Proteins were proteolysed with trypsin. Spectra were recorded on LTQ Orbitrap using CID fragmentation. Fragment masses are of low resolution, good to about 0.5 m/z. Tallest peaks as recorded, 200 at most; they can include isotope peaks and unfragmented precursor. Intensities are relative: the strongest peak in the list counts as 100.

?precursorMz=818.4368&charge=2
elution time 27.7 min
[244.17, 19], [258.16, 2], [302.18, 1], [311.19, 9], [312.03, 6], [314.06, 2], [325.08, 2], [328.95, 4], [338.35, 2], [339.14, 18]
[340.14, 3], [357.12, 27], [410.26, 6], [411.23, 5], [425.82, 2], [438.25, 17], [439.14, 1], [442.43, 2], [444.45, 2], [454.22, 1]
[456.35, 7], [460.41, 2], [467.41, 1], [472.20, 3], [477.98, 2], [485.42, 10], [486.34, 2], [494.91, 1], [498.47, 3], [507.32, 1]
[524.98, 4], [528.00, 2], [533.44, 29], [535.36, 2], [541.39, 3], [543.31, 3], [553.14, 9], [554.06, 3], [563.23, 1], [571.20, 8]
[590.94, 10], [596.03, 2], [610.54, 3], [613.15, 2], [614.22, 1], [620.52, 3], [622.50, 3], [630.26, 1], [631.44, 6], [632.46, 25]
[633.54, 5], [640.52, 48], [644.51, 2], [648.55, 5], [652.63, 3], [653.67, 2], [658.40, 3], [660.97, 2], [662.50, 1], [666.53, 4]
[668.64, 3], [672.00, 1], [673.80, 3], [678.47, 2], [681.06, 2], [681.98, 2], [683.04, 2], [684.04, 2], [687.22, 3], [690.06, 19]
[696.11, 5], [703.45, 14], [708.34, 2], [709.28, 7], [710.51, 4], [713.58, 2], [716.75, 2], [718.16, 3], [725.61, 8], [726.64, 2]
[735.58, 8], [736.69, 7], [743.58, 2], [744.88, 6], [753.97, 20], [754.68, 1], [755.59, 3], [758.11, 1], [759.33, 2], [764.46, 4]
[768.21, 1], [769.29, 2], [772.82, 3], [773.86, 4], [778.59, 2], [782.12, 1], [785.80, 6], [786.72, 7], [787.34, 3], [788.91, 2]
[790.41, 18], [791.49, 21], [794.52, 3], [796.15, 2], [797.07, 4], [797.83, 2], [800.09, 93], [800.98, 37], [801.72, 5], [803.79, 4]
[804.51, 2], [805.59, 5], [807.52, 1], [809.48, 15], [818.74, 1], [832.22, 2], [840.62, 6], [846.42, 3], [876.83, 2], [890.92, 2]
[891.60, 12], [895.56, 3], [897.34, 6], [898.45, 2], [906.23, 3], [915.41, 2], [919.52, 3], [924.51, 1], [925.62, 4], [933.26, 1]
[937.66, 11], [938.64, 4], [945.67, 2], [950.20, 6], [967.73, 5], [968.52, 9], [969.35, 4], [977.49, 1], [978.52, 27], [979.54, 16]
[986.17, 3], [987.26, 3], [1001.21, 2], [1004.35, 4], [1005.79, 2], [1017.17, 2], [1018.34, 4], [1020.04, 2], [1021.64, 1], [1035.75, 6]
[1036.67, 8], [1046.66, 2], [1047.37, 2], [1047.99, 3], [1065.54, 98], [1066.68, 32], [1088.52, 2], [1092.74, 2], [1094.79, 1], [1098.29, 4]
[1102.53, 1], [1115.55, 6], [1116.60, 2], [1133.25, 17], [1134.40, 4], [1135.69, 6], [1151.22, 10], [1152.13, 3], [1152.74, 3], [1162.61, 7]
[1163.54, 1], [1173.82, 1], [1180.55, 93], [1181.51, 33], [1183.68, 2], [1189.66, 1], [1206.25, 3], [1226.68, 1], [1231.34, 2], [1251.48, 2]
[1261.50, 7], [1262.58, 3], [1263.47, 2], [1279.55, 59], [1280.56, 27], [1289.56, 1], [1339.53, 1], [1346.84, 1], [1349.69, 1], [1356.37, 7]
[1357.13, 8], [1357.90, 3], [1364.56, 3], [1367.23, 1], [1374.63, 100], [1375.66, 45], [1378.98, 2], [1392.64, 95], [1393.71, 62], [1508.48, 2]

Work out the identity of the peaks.
y2 at 244.17, b3 at 258.16, b4-H2O or y3-H2O at 339.14, b4 or y3 at 357.12, b5-H2O at 438.25, b5-H2O M+1 at 439.14, y4 at 485.42, y4 M+1 at 486.34, y10++ at 533.44, a6 at 543.31, b6-H2O at 553.14, b6-H2O M+1 at 554.06, b6 at 571.20, y11++ at 590.94, y5 at 632.46, y5 M+1 at 633.54, y12++ or b13++ at 640.52, b7 at 658.40, y13++ at 690.06, y6 at 703.45, y15++ at 753.97, y7 at 790.41, prec-H2O++ at 809.48, b9 at 846.42, y8 at 891.60, b10-H2O at 915.41, y9 at 978.52, y9 M+1 at 979.54, b11 at 1004.35, y10 at 1065.54, y10 M+1 at 1066.68, y11-H2O at 1162.61, y11 at 1180.55, y11 M+1 at 1181.51, y12 or b13 at 1279.55, b14-H2O at 1374.63, b14-H2O M+1 at 1375.66, b14 at 1392.64, b14 M+1 at 1393.71

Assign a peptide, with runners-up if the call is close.
EGAVVDSSTSAFKIPK
Conf.: 99%
Other possibilities: n/a